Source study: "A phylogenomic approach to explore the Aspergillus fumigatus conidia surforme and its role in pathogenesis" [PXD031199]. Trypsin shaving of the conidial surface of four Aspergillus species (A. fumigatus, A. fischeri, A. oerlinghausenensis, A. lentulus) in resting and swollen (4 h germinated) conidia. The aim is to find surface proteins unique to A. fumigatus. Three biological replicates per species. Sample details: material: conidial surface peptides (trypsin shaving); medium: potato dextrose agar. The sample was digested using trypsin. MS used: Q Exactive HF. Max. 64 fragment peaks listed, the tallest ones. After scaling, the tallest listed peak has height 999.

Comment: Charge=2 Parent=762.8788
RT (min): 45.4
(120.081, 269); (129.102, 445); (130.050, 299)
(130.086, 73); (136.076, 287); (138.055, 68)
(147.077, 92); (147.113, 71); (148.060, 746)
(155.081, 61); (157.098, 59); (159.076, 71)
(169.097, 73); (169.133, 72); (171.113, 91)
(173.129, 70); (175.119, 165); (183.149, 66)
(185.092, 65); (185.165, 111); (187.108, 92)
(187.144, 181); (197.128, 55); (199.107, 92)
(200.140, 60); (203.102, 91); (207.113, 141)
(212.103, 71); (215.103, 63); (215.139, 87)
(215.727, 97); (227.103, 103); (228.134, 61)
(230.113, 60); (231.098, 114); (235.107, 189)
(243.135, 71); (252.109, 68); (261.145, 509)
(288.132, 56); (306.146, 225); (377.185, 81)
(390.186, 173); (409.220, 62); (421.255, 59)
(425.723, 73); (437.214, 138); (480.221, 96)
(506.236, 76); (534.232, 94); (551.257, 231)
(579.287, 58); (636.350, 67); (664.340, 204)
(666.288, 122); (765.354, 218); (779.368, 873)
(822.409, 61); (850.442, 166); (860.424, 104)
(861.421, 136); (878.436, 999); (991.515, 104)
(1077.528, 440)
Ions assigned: 120.081: imm. F; 175.119: y1; 207.113: a2; 235.107: b2; 288.132: b3-H2O; 306.146: b3; 377.185: b4; 421.255: y3; 664.340: y5; 822.409: y7; 1077.528: y10
Likeliest peptide: SFAAAPGTSAQDFVR
Reliability: 99%
PTMs: none; Formula: C67H101N19O22; Monoisotopic mass: 1523.7369 Da; Precursor error: +4.1 ppm; Bonds covered: 8 of 14; Specificity: one end was not made by the enzyme